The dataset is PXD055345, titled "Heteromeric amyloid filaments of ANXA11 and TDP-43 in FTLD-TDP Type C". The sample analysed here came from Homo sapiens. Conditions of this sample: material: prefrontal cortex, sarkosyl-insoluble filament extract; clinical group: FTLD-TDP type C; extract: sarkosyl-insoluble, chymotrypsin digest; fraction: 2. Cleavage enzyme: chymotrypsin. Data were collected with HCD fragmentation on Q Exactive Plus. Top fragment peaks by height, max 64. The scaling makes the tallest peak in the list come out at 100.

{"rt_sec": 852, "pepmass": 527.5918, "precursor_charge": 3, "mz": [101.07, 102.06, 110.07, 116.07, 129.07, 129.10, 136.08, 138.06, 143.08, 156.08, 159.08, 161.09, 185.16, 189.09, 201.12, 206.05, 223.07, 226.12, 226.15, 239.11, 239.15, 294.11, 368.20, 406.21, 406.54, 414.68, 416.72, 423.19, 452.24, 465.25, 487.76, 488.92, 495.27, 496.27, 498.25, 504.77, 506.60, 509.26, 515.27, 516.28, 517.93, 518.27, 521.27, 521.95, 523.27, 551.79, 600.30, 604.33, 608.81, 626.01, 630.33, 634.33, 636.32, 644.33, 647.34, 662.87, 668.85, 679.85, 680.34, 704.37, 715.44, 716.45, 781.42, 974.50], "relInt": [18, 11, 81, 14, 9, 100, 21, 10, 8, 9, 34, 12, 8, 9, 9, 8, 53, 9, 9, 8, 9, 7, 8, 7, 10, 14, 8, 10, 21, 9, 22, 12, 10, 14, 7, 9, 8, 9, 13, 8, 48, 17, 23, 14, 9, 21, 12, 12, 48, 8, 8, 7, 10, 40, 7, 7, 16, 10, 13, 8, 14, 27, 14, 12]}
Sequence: KNPHVQQAAQNAAM[Oxidation]G - 99%
Calculated monoisotopic mass: 1579.7525 Da; Share of listed intensity explained: 38%; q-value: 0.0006; Source protein: Secretory carrier-associated membrane protein 5 (SCAMP5, Q8TAC9); Position in protein: 196-210; Measured neutral mass: 1579.754 Da; Residues the ladder does not order: K1-Q6, M14-G15
Identified fragments: 101.07 = immonium Q; 110.07 = immonium H; 159.08 = y2-CH4SO; 223.07 = y2; 226.12 = b2-NH3; 294.11 = y3; 416.72 = b7 2+; 452.24 = b8 2+; 487.76 = b9 2+; 551.79 = b10 2+; 600.30 = b11-NH3 2+; 608.81 = b11 2+; 644.33 = b12 2+; 679.85 = b13 2+; 704.37 = b6; 974.50 = b9